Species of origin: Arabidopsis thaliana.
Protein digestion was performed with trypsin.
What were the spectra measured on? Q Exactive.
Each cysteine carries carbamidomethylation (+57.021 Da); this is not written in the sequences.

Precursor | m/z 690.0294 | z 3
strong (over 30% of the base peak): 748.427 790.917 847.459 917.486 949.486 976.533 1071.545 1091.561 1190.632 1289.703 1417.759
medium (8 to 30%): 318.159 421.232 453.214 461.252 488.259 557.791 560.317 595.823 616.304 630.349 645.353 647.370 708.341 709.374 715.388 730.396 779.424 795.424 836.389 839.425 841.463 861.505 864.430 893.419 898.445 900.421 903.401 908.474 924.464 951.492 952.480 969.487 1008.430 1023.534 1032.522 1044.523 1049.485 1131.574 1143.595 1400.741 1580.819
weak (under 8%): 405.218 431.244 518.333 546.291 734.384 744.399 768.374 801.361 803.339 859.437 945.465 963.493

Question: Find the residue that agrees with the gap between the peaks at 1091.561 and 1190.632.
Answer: Subtraction gives 99.071, which matches the residue mass of valine (V) (99.068).

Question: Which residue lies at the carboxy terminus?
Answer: Lysine, i.e. K.

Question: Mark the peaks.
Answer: y4 = 518.33 | y5 +E = 647.37 | y6 +T = 748.43 | y7 +I = 861.51 | y8 +D = 976.53 | y9 +D = 1091.56 | y9²⁺ = 546.29 | y10 +V = 1190.63 | y10²⁺ = 595.82 | y11 +V = 1289.70 | y11²⁺ = 645.35 | y12 +Q = 1417.76 | y12²⁺ = 709.37 | y13 +Y = 1580.82 | y13²⁺ = 790.92 | y14²⁺ +L = 847.46 | y16²⁺ +GM[Oxidation] = 949.49 | b5 = 488.26 | y5-NH3 = 630.35 | y12-NH3 = 1400.74 | y16-CH4SO²⁺ = 917.49 | b17-H2O²⁺ = 952.48 | internal LYQ = 405.22

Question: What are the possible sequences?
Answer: AVGM[Oxidation]LYQVVDDITEDKKK
How sure: 99%
Also possible: none in contention

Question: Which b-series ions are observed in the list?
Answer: b5.

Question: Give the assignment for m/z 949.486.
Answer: It is y16²⁺ at m/z 949.486: the last 16 residues (GMLYQVVDDITEDKKK), charge 2+.